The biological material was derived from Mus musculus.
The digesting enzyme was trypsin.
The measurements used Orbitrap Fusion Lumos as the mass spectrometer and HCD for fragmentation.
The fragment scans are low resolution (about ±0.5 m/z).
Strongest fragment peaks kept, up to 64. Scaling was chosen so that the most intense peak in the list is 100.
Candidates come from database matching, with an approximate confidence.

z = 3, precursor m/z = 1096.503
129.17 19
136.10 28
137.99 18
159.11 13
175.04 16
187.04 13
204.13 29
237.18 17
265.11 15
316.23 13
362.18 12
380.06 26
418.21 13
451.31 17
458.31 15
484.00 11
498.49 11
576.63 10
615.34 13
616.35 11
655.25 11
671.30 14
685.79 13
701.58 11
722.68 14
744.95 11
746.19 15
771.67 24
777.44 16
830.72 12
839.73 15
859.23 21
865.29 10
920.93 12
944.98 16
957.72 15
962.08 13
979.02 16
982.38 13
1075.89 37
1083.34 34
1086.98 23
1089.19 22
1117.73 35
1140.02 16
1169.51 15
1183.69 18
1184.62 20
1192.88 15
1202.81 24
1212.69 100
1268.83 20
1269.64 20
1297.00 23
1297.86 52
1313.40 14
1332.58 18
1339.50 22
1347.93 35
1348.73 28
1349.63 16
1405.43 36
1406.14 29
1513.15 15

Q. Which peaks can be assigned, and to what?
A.
- 1075.89: y19++
- 1405.43: y26++
- 1347.93: y25++
- 136.10: imm Y
- 380.06: b3
- 1086.98: b21++
- 1297.00: y24++
- 859.23: y15++ or y24-H2O+++
- 1268.83: y23++
- 1183.69: y21++
- 237.18: a2
- 175.04: y1
- 1169.51: b23-H2O++
- 265.11: b2
- 957.72: b27+++
- 671.30: y5-H2O
- 615.34: y10++
- 418.21: y3
- 362.18: b3-H2O
- 701.58: y12++
- 744.95: y13++
- 865.29: b8 or y24+++

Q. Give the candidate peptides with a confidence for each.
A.
#1 YTDVDTGLGTDLSMTTQSGDLPSKDRDQDR	secure

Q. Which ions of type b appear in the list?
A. b2, b3, b21 and b27.

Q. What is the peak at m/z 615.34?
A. m/z 615.34 is labelled y10++, which refers to the last 10 residues (LPSKDRDQDR), charge 2+.

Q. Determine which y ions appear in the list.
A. y1, y3, y10, y12, y13, y19, y21, y23, y24, y25 and y26.

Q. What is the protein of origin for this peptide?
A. Voltage-dependent P/Q-type calcium channel subunit alpha-1A (Cacna1a, P97445), residues 2122 to 2151.